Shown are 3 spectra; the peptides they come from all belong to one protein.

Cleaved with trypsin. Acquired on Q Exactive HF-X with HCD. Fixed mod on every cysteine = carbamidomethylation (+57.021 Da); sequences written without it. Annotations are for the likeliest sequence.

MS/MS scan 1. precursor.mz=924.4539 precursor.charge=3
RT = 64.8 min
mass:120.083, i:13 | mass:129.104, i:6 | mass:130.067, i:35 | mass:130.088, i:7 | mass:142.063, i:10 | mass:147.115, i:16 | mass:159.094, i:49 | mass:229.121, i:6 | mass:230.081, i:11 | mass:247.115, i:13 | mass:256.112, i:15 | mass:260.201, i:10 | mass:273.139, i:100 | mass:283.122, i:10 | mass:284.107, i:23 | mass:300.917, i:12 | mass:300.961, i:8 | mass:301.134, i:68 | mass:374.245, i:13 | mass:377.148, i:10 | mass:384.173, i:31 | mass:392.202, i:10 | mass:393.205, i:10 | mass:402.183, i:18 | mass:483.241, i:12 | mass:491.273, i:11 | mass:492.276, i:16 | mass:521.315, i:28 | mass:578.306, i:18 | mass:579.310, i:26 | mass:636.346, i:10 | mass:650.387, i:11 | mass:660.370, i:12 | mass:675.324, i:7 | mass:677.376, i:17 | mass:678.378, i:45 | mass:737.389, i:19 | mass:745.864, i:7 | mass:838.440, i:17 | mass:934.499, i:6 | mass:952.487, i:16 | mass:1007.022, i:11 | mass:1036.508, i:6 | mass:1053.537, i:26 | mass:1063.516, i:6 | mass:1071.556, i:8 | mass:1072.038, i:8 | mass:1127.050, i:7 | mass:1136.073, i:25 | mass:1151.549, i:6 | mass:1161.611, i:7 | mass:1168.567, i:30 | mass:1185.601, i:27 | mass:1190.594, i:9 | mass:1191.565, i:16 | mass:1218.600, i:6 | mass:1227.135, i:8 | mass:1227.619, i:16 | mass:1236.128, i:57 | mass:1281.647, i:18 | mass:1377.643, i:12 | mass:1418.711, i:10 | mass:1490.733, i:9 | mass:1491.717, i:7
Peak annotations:
  147.115 y1 +K
  260.201 y2 +I
  374.245 y3 +N
  521.315 y4 +F
  636.346 y5 +D
  737.389 y6 +T
  838.440 y7 +T
  952.487 y8 +N
  1053.537 y9 +T
  1168.567 y10 +D
  1281.647 y11 +L
  1007.022 y16^2
  1136.073 y18^2 +EE
  1185.601 y19^2 +V
  1236.128 y20^2 +T
  301.134 b2 +NW
  402.183 b3 +T
  1191.565 b9
  1377.643 b10 +W
  1490.733 b11 +L
  745.864 b11^2
  129.104 y1-H2O
  130.088 y1-NH3
  1036.508 y9-NH3
  1151.549 y10-NH3
  1227.619 y20-NH3^2
  283.122 b2-H2O
  284.107 b2-NH3
  384.173 b3-H2O
  483.241 b4-H2O
  273.139 a2
  229.121 VE internal
  377.148 DFN internal
  120.083 immonium F
  159.094 immonium W
Best match: NWTVEEFREWLLDTNTTDFNIK (good)

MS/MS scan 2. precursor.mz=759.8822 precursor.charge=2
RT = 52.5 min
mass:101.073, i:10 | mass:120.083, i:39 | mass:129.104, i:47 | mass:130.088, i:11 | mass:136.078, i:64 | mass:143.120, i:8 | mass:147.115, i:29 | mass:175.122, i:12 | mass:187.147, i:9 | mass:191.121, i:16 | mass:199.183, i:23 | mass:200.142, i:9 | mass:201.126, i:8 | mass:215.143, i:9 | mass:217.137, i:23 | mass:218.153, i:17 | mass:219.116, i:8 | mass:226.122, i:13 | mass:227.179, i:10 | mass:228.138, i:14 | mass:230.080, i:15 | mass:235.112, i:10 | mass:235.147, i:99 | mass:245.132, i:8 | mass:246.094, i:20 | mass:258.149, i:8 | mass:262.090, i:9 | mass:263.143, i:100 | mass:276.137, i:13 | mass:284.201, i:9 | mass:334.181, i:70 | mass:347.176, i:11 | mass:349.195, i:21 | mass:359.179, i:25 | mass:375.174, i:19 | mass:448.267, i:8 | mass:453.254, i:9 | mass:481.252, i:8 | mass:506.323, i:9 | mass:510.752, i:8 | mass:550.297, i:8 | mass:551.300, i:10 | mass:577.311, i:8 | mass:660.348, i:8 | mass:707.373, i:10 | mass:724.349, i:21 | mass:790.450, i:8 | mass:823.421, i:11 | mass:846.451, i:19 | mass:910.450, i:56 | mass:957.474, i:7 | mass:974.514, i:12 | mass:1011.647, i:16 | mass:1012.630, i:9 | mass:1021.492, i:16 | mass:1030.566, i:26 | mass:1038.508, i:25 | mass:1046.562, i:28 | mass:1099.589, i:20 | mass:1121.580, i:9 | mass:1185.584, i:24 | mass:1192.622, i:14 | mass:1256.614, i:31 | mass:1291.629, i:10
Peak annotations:
  147.115 y1 +K
  218.153 y2 +A
  349.195 y3 +M
  448.267 y4 +V
  577.311 y5 +E
  724.349 y6 +M[+15.9949]
  823.421 y7 +V
  910.450 y8 +S
  1038.508 y9 +Q
  1185.584 y10 +F
  1256.614 y11 +A
  263.143 b2 +VY
  334.181 b3 +A
  481.252 b4 +F
  129.104 y1-H2O
  130.088 y1-NH3
  200.142 y2-H2O
  201.126 y2-NH3
  660.348 y6-CH4SO
  846.451 y8-CH4SO
  974.514 y9-CH4SO
  1021.492 y9-NH3
  510.752 y9-H2O^2
  1121.580 y10-CH4SO
  1192.622 y11-CH4SO
  245.132 b2-H2O
  235.147 a2
  453.254 a4
  191.121 AF-CO internal
  219.116 AF internal
  235.112 YA internal
  276.137 FQ internal
  347.176 AFQ internal
  101.073 immonium Q
  120.083 immonium F
  136.078 immonium Y
Best match: VYAFQSVM[+15.9949]EVMAK (firm)

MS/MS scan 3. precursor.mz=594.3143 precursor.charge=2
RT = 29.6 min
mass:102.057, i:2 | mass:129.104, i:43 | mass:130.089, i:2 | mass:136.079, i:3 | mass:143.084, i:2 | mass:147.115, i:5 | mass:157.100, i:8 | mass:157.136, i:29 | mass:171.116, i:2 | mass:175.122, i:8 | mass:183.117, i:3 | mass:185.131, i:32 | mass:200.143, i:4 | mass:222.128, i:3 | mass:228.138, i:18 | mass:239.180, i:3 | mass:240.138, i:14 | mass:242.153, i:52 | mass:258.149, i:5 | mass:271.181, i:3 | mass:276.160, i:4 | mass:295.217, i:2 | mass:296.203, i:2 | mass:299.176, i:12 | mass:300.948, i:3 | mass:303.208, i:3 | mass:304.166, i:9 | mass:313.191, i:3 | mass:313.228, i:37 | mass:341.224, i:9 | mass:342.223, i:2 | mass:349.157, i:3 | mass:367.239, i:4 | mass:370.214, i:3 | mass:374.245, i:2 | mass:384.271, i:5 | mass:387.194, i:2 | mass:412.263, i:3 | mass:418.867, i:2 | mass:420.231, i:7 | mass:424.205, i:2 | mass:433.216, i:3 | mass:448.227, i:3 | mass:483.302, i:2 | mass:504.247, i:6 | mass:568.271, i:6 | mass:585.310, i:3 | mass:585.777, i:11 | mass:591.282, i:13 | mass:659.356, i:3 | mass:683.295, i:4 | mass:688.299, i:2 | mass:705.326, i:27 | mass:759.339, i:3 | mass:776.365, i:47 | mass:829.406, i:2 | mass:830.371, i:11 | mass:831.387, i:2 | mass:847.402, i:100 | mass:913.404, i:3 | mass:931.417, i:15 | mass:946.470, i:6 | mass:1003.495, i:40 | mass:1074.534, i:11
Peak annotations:
  175.122 y1 +R
  304.166 y2 +E
  504.247 y4 +AE
  591.282 y5 +S
  705.326 y6 +N
  776.365 y7 +A
  847.402 y8 +A
  424.205 y8^2
  946.470 y9 +V
  1003.495 y10 +G
  1074.534 y11 +A
  185.131 b2 +LA
  242.153 b3 +G
  341.224 b4 +V
  412.263 b5 +A
  483.302 b6 +A
  688.299 y6-NH3
  759.339 y7-NH3
  830.371 y8-NH3
  157.136 a2
  313.228 a4
  585.310 parent-H2O^2
  129.104 GV-CO internal
  143.084 AA internal
  157.100 GV internal
  171.116 VA internal
  228.138 AGV internal
  299.176 AGVA internal
  102.057 immonium E
Best match: LAGVAANSAEER (firm)

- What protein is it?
  Ethanolamine ammonia-lyase large subunit (eutB, A0A1D2LK93, Brochothrix thermosphacta).

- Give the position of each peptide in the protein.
  VYAFQSVMEVMAK (11-23), LAGVAANSAEER (33-44), NWTVEEFREWLLDTNTTDFNIK (90-111).

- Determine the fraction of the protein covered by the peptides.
  Sequence coverage: 47/454 residues, 10%.